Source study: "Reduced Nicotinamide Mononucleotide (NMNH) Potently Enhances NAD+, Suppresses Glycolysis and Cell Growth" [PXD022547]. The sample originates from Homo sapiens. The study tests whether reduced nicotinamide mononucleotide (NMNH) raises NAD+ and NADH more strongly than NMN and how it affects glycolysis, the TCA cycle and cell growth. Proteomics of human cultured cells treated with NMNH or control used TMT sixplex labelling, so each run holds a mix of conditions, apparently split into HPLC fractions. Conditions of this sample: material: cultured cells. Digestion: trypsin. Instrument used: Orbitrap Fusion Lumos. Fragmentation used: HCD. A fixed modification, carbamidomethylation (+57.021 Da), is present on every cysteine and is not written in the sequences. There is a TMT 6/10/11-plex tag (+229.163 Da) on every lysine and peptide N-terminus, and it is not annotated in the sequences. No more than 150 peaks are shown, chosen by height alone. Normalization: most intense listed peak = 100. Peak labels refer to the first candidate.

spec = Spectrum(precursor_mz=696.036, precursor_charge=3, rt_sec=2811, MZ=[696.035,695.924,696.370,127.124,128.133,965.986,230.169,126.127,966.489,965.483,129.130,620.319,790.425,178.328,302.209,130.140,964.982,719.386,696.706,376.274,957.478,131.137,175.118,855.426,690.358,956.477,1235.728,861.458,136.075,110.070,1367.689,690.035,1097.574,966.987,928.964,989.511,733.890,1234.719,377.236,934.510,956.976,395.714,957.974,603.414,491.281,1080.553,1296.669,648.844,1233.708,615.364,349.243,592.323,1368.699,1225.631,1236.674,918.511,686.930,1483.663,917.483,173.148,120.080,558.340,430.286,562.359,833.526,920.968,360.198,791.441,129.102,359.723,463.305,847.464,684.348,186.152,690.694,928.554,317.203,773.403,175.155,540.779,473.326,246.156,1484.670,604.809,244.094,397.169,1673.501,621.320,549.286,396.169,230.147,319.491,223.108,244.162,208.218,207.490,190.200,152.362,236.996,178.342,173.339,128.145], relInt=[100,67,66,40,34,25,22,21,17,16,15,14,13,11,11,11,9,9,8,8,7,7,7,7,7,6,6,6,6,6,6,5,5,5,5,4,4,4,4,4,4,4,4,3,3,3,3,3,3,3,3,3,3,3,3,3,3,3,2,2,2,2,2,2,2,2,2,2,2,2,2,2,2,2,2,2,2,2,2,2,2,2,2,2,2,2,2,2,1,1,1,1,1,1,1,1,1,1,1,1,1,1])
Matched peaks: 175.118 = y1 +R, 246.156 = y2 +A, 603.414 = y3 +K, 302.209 = y3++, 359.723 = y4++ +D, 847.464 = y5 +E, 934.510 = y6 +S, 1097.574 = y7 +Y, 549.286 = y7++, 1225.631 = y8 +Q, 1296.669 = y9 +A, 648.844 = y9++, 1367.689 = y10 +A, 684.348 = y10++, 733.890 = y11++ +V, 855.426 = y13++ +NE, 377.236 = b1 +F, 491.281 = b2 +N, 620.319 = b3 +E, 719.386 = b4 +V, 790.425 = b5 +A, 861.458 = b6 +A, 989.511 = b7 +Q, 1483.663 = b11, 920.968 = b12++ +K, 956.477 = b13++ +A, 917.483 = y6-NH3, 1080.553 = y7-NH3, 540.779 = y7-NH3++, 604.809 = y8-NH3++, 773.403 = b5-NH3, 349.243 = a1, 592.323 = a3, 690.035 = p-H2O+++, 690.358 = p-NH3+++, 696.035 = p+++, 244.094 = internal-NE, 120.080 = imm. F, 136.075 = imm. Y, 230.169 = cleaved tag, 126.127 = reporter, 127.124 = reporter, 128.133 = reporter, 129.130 = reporter, 130.140 = reporter, 131.137 = reporter, 621.320 = b3 iso1, 690.694 = p-NH3+++ iso1, 696.370 = p+++ iso1, 696.706 = p+++ iso2, 956.976 = b13++ iso1, 957.478 = b13++ iso2, 957.974 = b13++ iso3, 1368.699 = y10 iso1, 1484.670 = b11 iso1
Rank 1: FNEVAAQYSEDKAR
Chance of being right: 0.99
Close rivals: none found
Modifications: only the fixed ones; Formula: C86[13C]8H146N22[15N]2O29; Backbone bonds with an ion: 13 of 13; Taxon: Homo sapiens; Residues the ladder does not order: none